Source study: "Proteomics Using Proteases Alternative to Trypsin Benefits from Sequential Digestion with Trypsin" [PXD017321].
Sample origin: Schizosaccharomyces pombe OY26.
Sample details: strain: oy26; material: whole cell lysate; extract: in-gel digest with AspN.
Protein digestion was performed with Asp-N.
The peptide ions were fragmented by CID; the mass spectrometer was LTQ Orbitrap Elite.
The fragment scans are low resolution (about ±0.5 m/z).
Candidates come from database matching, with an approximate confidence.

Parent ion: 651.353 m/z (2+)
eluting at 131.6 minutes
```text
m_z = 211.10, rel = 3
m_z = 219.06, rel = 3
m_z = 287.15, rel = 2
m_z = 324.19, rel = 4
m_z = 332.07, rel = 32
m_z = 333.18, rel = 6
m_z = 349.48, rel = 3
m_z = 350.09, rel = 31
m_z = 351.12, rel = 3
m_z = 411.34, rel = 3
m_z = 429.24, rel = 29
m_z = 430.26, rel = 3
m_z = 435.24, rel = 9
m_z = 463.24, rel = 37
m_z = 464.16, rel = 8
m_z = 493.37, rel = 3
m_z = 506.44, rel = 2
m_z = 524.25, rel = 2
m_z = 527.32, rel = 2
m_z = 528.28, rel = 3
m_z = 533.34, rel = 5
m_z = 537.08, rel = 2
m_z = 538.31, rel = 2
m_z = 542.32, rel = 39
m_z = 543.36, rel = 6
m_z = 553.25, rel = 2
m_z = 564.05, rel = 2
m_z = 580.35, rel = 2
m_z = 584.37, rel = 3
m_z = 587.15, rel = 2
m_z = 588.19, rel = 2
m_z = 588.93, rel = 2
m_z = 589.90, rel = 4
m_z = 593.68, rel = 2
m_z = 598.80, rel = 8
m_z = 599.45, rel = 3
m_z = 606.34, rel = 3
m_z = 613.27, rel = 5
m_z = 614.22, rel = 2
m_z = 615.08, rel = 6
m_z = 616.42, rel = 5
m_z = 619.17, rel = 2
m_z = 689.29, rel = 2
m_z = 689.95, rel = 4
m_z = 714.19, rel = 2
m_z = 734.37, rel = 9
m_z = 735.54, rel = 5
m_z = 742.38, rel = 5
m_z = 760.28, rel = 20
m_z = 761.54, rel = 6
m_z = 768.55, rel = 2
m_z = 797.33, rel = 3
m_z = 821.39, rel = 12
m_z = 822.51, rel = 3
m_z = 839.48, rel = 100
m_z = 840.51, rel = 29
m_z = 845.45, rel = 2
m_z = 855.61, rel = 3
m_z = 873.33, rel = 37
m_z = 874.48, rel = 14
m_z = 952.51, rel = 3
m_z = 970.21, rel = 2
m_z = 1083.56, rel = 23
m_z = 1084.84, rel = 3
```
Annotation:
219.06	y2
332.07	b3-H2O or y3
350.09	b3
351.12	b3 iso1
429.24	y4
430.26	y4 iso1
435.24	a4
463.24	b4
464.16	b4 iso1
542.32	y5
543.36	y5 iso1
613.27	y6
614.22	y6 iso1
689.29	b6
760.28	b7
821.39	y8-H2O
822.51	y8-H2O iso1
839.48	y8
840.51	y8 iso1
845.45	a8
873.33	b8
874.48	b8 iso1
1083.56	b10
Candidate sequences:
  DSFIPEALPILS (99%)
Mods: none; Theoretical neutral mass: 1300.6915 Da; Explained intensity: 77%; Bonds covered: 6 of 11; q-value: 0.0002; Protein: Armadillo repeat protein involved in nucleocytoplasmic transport Syo2 (syo2, Q9P7W7); Position in protein: 286-297; Protein's organism: Schizosaccharomyces pombe; Observed mass: 1300.691 Da; Residues the ladder does not order: D1-F3, P5-E6, P9-I10, L11-S12